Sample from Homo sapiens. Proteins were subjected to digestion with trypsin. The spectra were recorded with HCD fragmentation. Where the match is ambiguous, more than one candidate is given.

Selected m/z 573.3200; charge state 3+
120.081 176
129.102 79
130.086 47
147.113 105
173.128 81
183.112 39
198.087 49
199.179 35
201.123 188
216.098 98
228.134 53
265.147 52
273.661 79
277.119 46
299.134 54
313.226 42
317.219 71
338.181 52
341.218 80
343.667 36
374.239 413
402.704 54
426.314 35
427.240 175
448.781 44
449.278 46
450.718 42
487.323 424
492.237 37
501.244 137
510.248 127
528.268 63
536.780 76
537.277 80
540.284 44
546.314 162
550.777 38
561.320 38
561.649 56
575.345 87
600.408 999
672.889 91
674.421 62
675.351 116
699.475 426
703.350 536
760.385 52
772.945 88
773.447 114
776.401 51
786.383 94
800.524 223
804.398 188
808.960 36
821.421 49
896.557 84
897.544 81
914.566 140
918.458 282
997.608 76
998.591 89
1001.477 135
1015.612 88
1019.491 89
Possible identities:
1. GRVNFETNTVLLGGLK, probability 0.90
Calculated mass: 1716.9523 Da; Precursor error: -8.2 ppm; Intensity explained: 76%; Protein: Glutamine--fructose-6-phosphate aminotransferase [isomerizing] 2 (GFPT2, O94808); Residues: 343-358; Organism: Homo sapiens; Order not fixed by the main ion series: G1-N4, F5-E6, G14-L15
Annotated peaks:
147.113  y1 +K
317.219  y3 +GL
374.239  y4 +G
487.323  y5 +L
600.408  y6 +L
699.475  y7 +V
800.524  y8 +T
914.566  y9 +N
1015.612  y10 +T
427.240  b4
703.350  b6 +FE
804.398  b7 +T
402.704  b7^2+
1019.491  b9 +NT
510.248  b9^2+
129.102  y1-H2O
130.086  y1-NH3
896.557  y9-H2O
897.544  y9-NH3
448.781  y9-H2O^2+
449.278  y9-NH3^2+
997.608  y10-H2O
998.591  y10-NH3
343.667  b6-NH3^2+
786.383  b7-H2O
450.718  b8-H2O^2+
1001.477  b9-H2O
501.244  b9-H2O^2+
550.777  b10-H2O^2+
776.401  a7
173.128  internal-TV-CO
183.112  internal-TV-H2O
198.087  internal-TN-H2O
201.123  internal-TV
216.098  internal-TN
228.134  internal-LGG
277.119  internal-FE
341.218  internal-LLGG
120.081  imm. F